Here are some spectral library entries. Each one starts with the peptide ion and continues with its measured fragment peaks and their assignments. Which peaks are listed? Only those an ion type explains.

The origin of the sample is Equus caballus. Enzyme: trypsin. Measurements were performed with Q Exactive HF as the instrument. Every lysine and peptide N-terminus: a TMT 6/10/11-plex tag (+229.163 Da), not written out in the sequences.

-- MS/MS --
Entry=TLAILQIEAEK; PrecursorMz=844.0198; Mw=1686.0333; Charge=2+
#Mass|relative abundance|label
185.128|3|int. LA
230.170|100|whole tag
242.150|6|int. LQ
298.212|3|int. LAI
303.223|13|a(1)
331.217|38|b(1)
355.233|4|int. ILQ
376.275|47|y(1)
416.307|10|a(2)
426.291|4|b(2)-H2O
444.301|43|b(2)
487.344|8|a(3)
505.318|15|y(2)
515.339|92|b(3)
576.355|33|y(3)
600.429|10|a(4)
628.423|66|b(4)
687.388|6|y(4)-H2O
705.397|29|y(4)
741.506|37|b(5)
818.482|27|y(5)
835.019|5|precursor-H2O++
841.573|5|a(6)
869.564|34|b(6)
928.527|5|y(6)-H2O
929.514|6|y(6)-NH3
946.540|22|y(6)
982.649|12|b(7)
1059.624|36|y(7)
1111.693|13|b(8)
1172.709|17|y(8)
1182.729|7|b(9)
1243.746|18|y(9)
1311.768|6|b(10)
1356.829|9|y(10)
Conf.: 99%

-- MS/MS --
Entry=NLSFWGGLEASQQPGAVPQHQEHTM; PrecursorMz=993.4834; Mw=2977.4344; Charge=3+
#Mass|relative abundance|label
110.072|23|imm H
143.118|9|int. GL-CO
155.081|16|int. PG
159.092|18|imm W
171.113|8|int. GL
216.098|20|int. SQ
226.118|48|int. QP
230.170|20|whole tag
239.114|12|int. HT
243.134|10|int. LE
257.124|9|int. QQ
266.124|10|int. QH
325.187|16|int. VPQ
344.213|15|b(1)
357.176|8|int. GGLE
363.177|10|int. PQH
370.154|7|y(3)-H2O
388.164|9|y(3)
395.167|7|int. HQE
457.297|20|b(2)
491.236|17|int. PQHQ
544.329|34|b(3)
620.278|23|int. PQHQE
645.265|9|y(5)
663.402|11|a(4)
673.387|11|b(4)-H2O
691.397|64|b(4)
757.337|21|int. PQHQEH
764.314|7|y(6)-H2O
782.324|28|y(6)
849.481|14|a(5)
877.476|43|b(5)
934.498|29|b(6)
989.425|18|y(8)-H2O
991.519|100|b(7)
1007.436|86|y(8)
1076.608|10|a(8)
1104.603|34|b(8)
1106.504|7|y(9)
1233.647|41|b(9)
1304.684|23|b(10)
1313.607|8|y(12)-H2O
1331.616|47|y(12)
1373.706|9|b(11)-H2O
1391.715|13|b(11)
1442.651|7|y(13)-NH3
1519.772|9|b(12)
Conf.: 99%

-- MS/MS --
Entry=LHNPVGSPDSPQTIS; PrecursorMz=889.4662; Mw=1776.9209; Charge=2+
#Mass|relative abundance|label
110.072|8|imm H
185.092|11|int. SP
187.144|18|int. TI-CO
198.124|10|int. PQ-CO
212.103|12|int. NP
213.087|10|int. PD
215.139|8|int. TI
226.118|54|int. PQ
230.113|5|int. QT
230.170|26|whole tag
252.109|6|int. HN
282.108|10|int. SPD-H2O
300.119|24|int. SPD
309.155|59|int. PQT-H2O
313.151|6|int. SPQ
315.259|7|a(1)
327.166|29|int. PQT
343.254|20|b(1)
397.171|5|int. PDSP
414.198|9|int. SPQT
452.318|5|a(2)
458.763|23|b(7)-H2O++
467.769|6|b(7)++
480.313|37|b(2)
525.230|8|int. PDSPQ
527.283|6|y(5)-H2O
545.293|10|y(5)
566.361|14|a(3)
573.809|13|b(9)++
594.356|100|b(3)
608.320|11|b(10)-H2O++
617.324|13|b(10)++
656.846|6|b(11)-H2O++
691.408|13|b(4)
729.882|6|b(12)++
762.482|13|a(5)
790.477|39|b(5)
847.498|25|b(6)
906.535|15|a(7)
916.520|29|b(7)-H2O
934.530|46|b(7)
1146.610|31|b(9)
1205.646|9|a(10)
1215.631|22|b(10)-H2O
1233.642|23|b(10)
Conf.: 99%

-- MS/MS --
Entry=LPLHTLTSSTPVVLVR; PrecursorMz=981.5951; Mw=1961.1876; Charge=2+
#Mass|relative abundance|label
110.072|36|imm H
175.119|25|y(1)
230.170|100|whole tag
315.259|55|a(1)
343.254|87|b(1)
440.306|11|b(2)
553.390|26|b(3)
682.460|12|y(6)
690.447|14|b(4)
696.403|12|y(13)-H2O++
705.409|11|y(13)++
957.570|17|y(9)
1058.621|33|y(10)
1171.703|35|y(11)
1272.751|47|y(12)
1409.808|28|y(13)
1575.925|13|b(13)
1619.947|81|y(15)
Conf.: 99%